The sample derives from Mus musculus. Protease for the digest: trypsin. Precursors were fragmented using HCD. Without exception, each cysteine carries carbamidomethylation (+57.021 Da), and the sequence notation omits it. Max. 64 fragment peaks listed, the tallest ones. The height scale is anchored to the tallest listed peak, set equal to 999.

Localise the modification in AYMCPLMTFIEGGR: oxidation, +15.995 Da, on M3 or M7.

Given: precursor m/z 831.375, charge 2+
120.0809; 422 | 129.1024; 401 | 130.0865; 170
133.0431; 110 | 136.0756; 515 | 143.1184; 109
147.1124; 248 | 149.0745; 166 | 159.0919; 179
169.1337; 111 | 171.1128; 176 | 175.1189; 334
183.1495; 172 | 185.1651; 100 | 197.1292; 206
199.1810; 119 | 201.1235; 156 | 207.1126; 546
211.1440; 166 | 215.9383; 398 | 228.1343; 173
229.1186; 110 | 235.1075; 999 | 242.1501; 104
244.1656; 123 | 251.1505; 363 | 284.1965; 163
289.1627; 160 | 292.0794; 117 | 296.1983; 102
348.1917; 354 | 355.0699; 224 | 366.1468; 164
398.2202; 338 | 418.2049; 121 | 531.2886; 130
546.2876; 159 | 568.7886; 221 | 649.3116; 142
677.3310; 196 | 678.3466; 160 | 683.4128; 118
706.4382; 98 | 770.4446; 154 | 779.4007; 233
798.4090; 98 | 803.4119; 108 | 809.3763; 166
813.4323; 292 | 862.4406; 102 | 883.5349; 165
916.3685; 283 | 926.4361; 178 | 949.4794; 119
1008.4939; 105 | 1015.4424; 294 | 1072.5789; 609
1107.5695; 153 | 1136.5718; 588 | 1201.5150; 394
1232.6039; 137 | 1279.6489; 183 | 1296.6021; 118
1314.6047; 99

site: M7 | peptide: AYMCPLM(ox)TFIEGGR. Ion(s) y10^2 at 568.7886, y8 at 926.4361 and y10 at 1136.5718: match for M7, no match for M3.

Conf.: high
Fragment annotation:
ion	m/z
imm(F)	120.0809
imm(C(cam))	133.0431
imm(Y)	136.0756
y1	175.1189
a2	207.1126
b2	235.1075
y3	289.1627
b3	366.1468
y4	418.2049
y5	531.2886
y10^2	568.7886
y6	678.3466
y7	779.4007
y8-CH4SO	862.4406
y8	926.4361
y10-CH4SO	1072.5789
y10	1136.5718
y11-CH4SO	1232.6039
y11	1296.6021